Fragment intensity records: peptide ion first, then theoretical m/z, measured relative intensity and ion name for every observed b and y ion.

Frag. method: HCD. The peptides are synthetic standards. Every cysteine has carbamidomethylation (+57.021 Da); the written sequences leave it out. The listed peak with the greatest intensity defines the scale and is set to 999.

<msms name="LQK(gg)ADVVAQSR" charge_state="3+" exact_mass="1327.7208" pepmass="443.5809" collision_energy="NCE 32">
<MZ>175.119 231.127 242.150 262.151 280.661 335.680 385.214 390.210 461.247 484.288 544.296 555.325 560.315 659.383 670.352 769.420 774.410 845.448</MZ>
<i>70 10 80 70 20 20 10 250 999 40 10 20 420 60 100 160 50 30</i>
<annotation>"y1" "y4++" "b2" "y2" "y5++" "b5++" "b6++" "y3" "y4" "b3" "y9++" "b4" "y5" "y6" "b5" "b6" "y7" "y8"</annotation>
</msms>

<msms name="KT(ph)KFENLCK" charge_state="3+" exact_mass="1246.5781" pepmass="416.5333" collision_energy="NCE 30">
<MZ>147.113 210.617 307.143 420.228 438.211 469.742 471.228 534.270 585.280 663.313 810.381 828.365 938.476</MZ>
<i>396 17 999 534 34 293 34 500 52 465 878 17 69</i>
<annotation>"y1" "y3++" "y2" "y3" "b3" "y7++" "b7++" "y4" "b4" "y5" "y6" "b6" "y7"</annotation>
</msms>

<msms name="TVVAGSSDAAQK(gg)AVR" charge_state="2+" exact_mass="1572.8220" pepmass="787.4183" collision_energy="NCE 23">
<MZ>175.119 201.123 274.187 300.192 345.224 371.229 428.250 587.362 602.314 637.826 687.360 715.421 717.341 786.458 857.495 859.416 972.522 1059.554 1146.586 1203.608 1229.612 1274.645 1373.713 1399.718</MZ>
<i>170 260 60 220 130 160 50 90 160 450 999 120 100 160 150 60 170 230 220 509 70 430 140 80</i>
<annotation>"y1" "b2" "y2" "b3" "y3" "b4" "b5" "y4" "b7" "y12++" "y13++" "y5" "b8" "y6" "y7" "b10" "y8" "y9" "y10" "y11" "b12" "y12" "y13" "b14"</annotation>
</msms>

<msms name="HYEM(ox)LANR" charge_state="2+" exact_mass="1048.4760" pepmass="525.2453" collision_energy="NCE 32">
<MZ>175.119 289.162 301.130 360.199 430.172 456.716 473.283 577.208 620.318 690.292 749.361 761.329 875.372 912.424</MZ>
<i>168 42 999 95 84 42 126 53 147 42 747 53 32 673</i>
<annotation>"y1" "y2" "b2" "y3" "b3" "y7++" "y4" "b4" "y5" "b5" "y6" "b6" "b7" "y7"</annotation>
</msms>

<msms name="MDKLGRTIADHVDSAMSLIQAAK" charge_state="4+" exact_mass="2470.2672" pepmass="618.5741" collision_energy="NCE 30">
<MZ>147.113 218.150 289.187 413.549 417.246 484.914 488.254 513.924 530.330 537.603 551.290 610.294 619.819 643.414 726.867 730.446 742.407 770.383 780.750 805.901 861.486 871.422 914.938 932.523 1019.555 1101.572 1134.582</MZ>
<i>312 94 94 125 375 593 62 468 687 312 125 219 905 375 343 968 281 156 500 999 406 375 281 125 125 94 375</i>
<annotation>"y1" "y2" "y3" "b11+++" "y4" "b13+++" "b4" "b14+++" "y5" "b15+++" "b10++" "b17+++" "b11++" "y6" "b13++" "y7" "y21+++" "b14++" "y22+++" "b15++" "y8" "b16++" "b17++" "y9" "y10" "b10" "y11"</annotation>
</msms>

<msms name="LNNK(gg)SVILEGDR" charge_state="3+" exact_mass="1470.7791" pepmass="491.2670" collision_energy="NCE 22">
<MZ>175.119 228.134 295.151 336.177 347.167 351.693 385.711 401.227 442.253 476.210 498.795 563.317 565.812 584.315 589.294 622.833 671.347 679.855 702.378 770.416 801.446 883.500 888.479 996.584</MZ>
<i>40 70 240 30 380 170 80 20 180 799 70 20 40 70 999 120 80 80 450 579 30 370 40 30</i>
<annotation>"y1" "b2" "y5++" "b5++" "y3" "y6++" "b6++" "y7++" "b7++" "y4" "b8++" "b9++" "y9++" "b4" "y5" "y10++" "b5" "y11++" "y6" "b6" "y7" "b7" "y8" "b8"</annotation>
</msms>

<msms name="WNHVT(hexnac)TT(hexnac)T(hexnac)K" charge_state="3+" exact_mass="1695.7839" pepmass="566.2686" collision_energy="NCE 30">
<MZ>147.113 301.130 438.188 451.240 537.257 841.384</MZ>
<i>200 330 999 440 719 110</i>
<annotation>"y1" "b2" "b3" "y2" "b4" "b5"</annotation>
</msms>

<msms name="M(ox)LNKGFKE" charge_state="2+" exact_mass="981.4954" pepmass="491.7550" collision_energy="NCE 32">
<MZ>148.060 261.127 276.155 361.695 375.170 418.228 423.224 480.245 503.265 560.286 608.340 707.354 722.383 835.467</MZ>
<i>649 430 639 100 190 280 500 480 90 210 410 679 999 360</i>
<annotation>"y1" "b2" "y2" "y6++" "b3" "b7++" "y3" "y4" "b4" "b5" "y5" "b6" "y6" "y7"</annotation>
</msms>

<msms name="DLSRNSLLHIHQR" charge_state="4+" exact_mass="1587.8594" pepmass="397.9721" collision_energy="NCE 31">
<MZ>175.119 220.622 229.118 277.164 303.178 345.693 346.189 402.235 425.246 440.236 454.257 458.777 472.251 491.951 502.293 553.320 559.315 586.294 690.379 786.410 803.464</MZ>
<i>170 100 90 110 150 420 150 220 40 759 999 40 20 70 20 639 70 10 260 20 40</i>
<annotation>"y1" "y3++" "b2" "y4++" "y2" "y5++" "b9+++" "y6++" "y10+++" "y3" "y11+++" "y7++" "b4" "y12+++" "y8++" "y4" "y9++" "b5" "y5" "b7" "y6"</annotation>
</msms>

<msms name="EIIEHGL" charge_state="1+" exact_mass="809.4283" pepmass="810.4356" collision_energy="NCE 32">
<MZ>243.134 326.182 356.218 455.225 485.261 568.309 622.320 679.341 681.393</MZ>
<i>320 999 90 250 80 150 210 120 30</i>
<annotation>"b2" "y3" "b3" "y4" "b4" "y5" "b5" "b6" "y6"</annotation>
</msms>

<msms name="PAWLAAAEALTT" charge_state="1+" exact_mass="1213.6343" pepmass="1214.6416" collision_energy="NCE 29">
<MZ>169.097 355.176 468.261 539.298 610.335 681.372 747.388 810.414 881.452 994.536 1095.583</MZ>
<i>80 629 639 869 999 659 10 719 909 240 90</i>
<annotation>"b2" "b3" "b4" "b5" "b6" "b7" "y8" "b8" "b9" "b10" "b11"</annotation>
</msms>

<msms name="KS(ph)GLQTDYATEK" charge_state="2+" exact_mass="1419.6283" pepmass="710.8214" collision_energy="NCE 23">
<MZ>147.113 276.155 296.101 377.203 448.240 466.206 594.265 611.304 726.330 810.339 827.378 955.437 1044.440 1125.542 1145.487 1274.530 1292.541</MZ>
<i>311 193 290 376 225 183 225 999 161 633 558 301 183 655 172 290 601</i>
<annotation>"y1" "y2" "b2" "y3" "y4" "b4" "b5" "y5" "y6" "b7" "y7" "y8" "b9" "y10" "b10" "b11" "y11"</annotation>
</msms>

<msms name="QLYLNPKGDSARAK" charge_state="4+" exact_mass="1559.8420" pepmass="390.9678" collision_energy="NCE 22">
<MZ>147.113 242.150 266.664 310.510 324.177 348.525 352.688 386.219 405.213 416.735 440.574 465.262 478.268 515.272 518.297 522.283 532.320 578.825 660.357 704.369</MZ>
<i>10 30 100 20 20 999 250 90 70 20 20 50 10 10 40 549 30 50 20 20</i>
<annotation>"y1" "b2" "y5++" "y9+++" "y6++" "y10+++" "y7++" "y11+++" "b3" "y8++" "y12+++" "y9++" "y13+++" "b9++" "b4" "y10++" "y5" "y11++" "y12++" "y7"</annotation>
</msms>

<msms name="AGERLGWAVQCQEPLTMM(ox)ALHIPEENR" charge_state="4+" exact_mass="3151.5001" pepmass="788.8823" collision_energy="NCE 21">
<MZ>421.219 470.754 534.783 556.613 614.798 642.313 644.300 678.824 695.657 729.347 738.343 743.349 770.394 771.366 785.889 834.416 841.432 898.941 940.500 955.456 962.966 964.461 1042.982 1068.558 1107.011</MZ>
<i>107 143 214 178 107 36 107 107 143 107 214 428 178 143 36 999 285 250 285 36 178 36 321 143 143</i>
<annotation>"b8++" "b9++" "b10++" "y14+++" "b11++" "y16+++" "y5" "y11++" "y17+++" "y12++" "y18+++" "b13++" "b7" "y19+++" "y13++" "y14++" "b8" "b16++" "b9" "b25+++" "y16++" "b17++" "y17++" "b10" "y18++"</annotation>
</msms>